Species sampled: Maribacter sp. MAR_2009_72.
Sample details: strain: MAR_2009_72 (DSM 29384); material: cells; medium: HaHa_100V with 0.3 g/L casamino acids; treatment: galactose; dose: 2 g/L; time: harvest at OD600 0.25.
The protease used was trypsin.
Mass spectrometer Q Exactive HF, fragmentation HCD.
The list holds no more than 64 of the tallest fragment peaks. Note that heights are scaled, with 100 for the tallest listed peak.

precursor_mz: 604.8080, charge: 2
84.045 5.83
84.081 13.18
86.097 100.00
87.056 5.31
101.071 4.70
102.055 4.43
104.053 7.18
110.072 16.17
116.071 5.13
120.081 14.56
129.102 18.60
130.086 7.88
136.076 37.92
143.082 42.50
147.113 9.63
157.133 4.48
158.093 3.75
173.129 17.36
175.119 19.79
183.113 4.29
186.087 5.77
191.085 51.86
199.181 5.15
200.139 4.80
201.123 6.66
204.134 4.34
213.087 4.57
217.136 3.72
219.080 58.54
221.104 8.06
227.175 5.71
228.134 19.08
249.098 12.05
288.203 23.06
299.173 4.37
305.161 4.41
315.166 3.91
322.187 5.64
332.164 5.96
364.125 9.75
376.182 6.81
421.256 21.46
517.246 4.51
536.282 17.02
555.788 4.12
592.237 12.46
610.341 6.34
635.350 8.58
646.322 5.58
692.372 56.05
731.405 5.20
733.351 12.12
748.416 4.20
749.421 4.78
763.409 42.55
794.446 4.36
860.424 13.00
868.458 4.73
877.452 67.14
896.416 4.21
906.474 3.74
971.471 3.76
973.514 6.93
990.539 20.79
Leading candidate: SMINAGVDVFR (prob. 0.99)
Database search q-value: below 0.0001; Measured neutral mass: 1207.601 Da
Annotated peaks:
* 86.097 = imm L/I
* 877.452 = y8
* 219.080 = b2
* 692.372 = y6
* 191.085 = a2
* 763.409 = y7
* 421.256 = y3
* 990.539 = y9
* 175.119 = y1
* 228.134 = IN internal
* 536.282 = y4
* 120.081 = imm F
* 860.424 = y8-17
* 635.350 = y5
* 104.053 = imm M
* 973.514 = y9-17
* 332.164 = b3
* 186.087 = NA internal
* 322.187 = y2
* 87.056 = imm N
* 200.139 = IN-28 internal
* 517.246 = b5
* 305.161 = y2-17
* 299.173 = INA internal
* 158.093 = y1-17